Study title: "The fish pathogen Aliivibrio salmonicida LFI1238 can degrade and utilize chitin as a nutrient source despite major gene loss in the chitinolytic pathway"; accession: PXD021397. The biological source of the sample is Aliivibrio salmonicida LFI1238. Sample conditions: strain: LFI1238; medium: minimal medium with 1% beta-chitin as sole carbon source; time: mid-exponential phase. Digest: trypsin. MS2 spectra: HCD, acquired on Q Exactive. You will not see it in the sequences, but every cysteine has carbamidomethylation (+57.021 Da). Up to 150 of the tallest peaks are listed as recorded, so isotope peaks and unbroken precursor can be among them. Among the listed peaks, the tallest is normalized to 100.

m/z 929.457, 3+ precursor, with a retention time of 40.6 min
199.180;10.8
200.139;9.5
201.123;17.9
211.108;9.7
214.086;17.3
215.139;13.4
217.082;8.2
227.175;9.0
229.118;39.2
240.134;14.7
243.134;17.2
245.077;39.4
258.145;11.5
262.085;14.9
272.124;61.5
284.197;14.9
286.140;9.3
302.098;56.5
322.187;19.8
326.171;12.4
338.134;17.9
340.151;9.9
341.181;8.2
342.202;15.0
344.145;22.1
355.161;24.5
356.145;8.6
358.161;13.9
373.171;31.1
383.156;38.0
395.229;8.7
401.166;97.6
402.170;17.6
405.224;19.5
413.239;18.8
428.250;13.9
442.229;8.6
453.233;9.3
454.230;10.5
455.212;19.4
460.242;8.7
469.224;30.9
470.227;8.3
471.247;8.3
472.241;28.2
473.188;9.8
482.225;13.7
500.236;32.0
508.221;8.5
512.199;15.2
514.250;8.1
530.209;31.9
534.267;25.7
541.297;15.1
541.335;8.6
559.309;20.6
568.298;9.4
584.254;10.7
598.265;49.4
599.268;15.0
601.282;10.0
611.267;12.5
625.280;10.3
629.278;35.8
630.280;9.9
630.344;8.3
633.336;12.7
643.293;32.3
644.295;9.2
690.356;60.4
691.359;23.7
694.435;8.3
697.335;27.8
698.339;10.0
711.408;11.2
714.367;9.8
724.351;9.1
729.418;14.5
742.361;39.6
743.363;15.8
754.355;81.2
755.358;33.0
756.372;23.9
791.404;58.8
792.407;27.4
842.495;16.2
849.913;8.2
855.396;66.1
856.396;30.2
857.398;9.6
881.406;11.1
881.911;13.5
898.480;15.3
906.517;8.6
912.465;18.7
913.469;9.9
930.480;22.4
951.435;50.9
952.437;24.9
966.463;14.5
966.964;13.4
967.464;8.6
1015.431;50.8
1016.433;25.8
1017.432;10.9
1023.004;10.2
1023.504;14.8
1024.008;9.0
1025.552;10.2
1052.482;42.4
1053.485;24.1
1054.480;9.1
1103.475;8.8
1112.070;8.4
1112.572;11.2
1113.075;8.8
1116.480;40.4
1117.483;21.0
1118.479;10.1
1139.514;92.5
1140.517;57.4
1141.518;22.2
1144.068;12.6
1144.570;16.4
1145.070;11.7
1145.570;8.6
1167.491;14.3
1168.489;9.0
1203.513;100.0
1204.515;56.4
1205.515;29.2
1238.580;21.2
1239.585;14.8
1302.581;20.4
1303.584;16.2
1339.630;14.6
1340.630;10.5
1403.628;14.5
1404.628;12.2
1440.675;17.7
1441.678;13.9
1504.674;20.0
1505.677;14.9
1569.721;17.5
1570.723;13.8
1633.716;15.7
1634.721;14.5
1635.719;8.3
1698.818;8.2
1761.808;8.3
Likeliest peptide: VGDEVEIIGIKETTVSTCTGVEM(ox)FR
Probability correct: 0.99
Monoisotopic mass: 2785.3514 Da
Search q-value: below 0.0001
Organism: Aliivibrio salmonicida
Observed mass: 2785.349 Da
Stretches of unproven order: V1-D3, F24-R25
Assignments: 199.180 internal II-CO, 201.123 internal TV, 211.108 internal EV-H2O, 215.139 internal EI-CO, 217.082 internal DE-CO, 227.175 internal II, 229.118 internal EV, 240.134 internal KE-H2O, 243.134 internal EI, 245.077 internal DE, 258.145 internal KE, 262.085 internal TC, 272.124 b3, 284.197 internal IIG, 286.140 internal GVE, 302.098 internal GDE, 322.187 y2, 340.151 internal EVE-H2O, 342.202 internal VEI, 344.145 internal DEV, 358.161 internal EVE, 373.171 a4, 383.156 b4-H2O, 401.166 b4, 402.170 b4+i, 405.224 y3-CH4SO, 413.239 internal EIIG, 428.250 internal GIKE, 460.242 internal KETT, 469.224 y3, 470.227 y3+i, 471.247 internal EVEI, 472.241 a5, 473.188 internal DEVE, 482.225 b5-H2O, 500.236 b5, 508.221 y8^2, 534.267 y4-CH4SO, 598.265 y4, 599.268 y4+i, 601.282 a6, 611.267 b6-H2O, 629.278 b6, 630.280 b6+i, 633.336 b12-NH3^2, 690.356 y6-CH4SO, 691.359 y6-CH4SO+i, 697.335 y5, 698.339 y5+i, 714.367 a7, 724.351 b7-H2O, 742.361 b7, 743.363 b7+i, 754.355 y6, 755.358 y6+i, 791.404 y7-CH4SO, 792.407 y7-CH4SO+i, 855.396 y7, 856.396 y7+i, 857.398 y7+2i, 881.406 y15^2, 881.911 y15^2+i, 912.465 b9, 913.469 b9+i, 951.435 y8-CH4SO, 952.437 y8-CH4SO+i, 966.463 y17^2, 966.964 y17^2+i, 967.464 y17^2+2i, 1015.431 y8, 1016.433 y8+i, 1017.432 y8+2i, 1023.004 y18^2, 1023.504 y18^2+i, 1024.008 y18^2+2i, 1025.552 b10, 1052.482 y9-CH4SO, 1053.485 y9-CH4SO+i, 1054.480 y9-CH4SO+2i, 1112.070 y20-CH4SO^2, 1112.572 y20-CH4SO^2+i, 1113.075 y20-CH4SO^2+2i, 1116.480 y9, 1117.483 y9+i, 1118.479 y9+2i, 1139.514 y10-CH4SO, 1140.517 y10-CH4SO+i, 1141.518 y10-CH4SO+2i, 1144.068 y20^2, 1144.570 y20^2+i, 1145.070 y20^2+2i, 1145.570 y20^2+3i, 1203.513 y10, 1204.515 y10+i, 1205.515 y10+2i, 1238.580 y11-CH4SO, 1239.585 y11-CH4SO+i, 1302.581 y11, 1303.584 y11+i, 1339.630 y12-CH4SO, 1340.630 y12-CH4SO+i, 1403.628 y12, 1404.628 y12+i, 1440.675 y13-CH4SO, 1441.678 y13-CH4SO+i, 1504.674 y13, 1505.677 y13+i, 1569.721 y14-CH4SO, 1570.723 y14-CH4SO+i, 1633.716 y14, 1634.721 y14+i, 1635.719 y14+2i, 1761.808 y15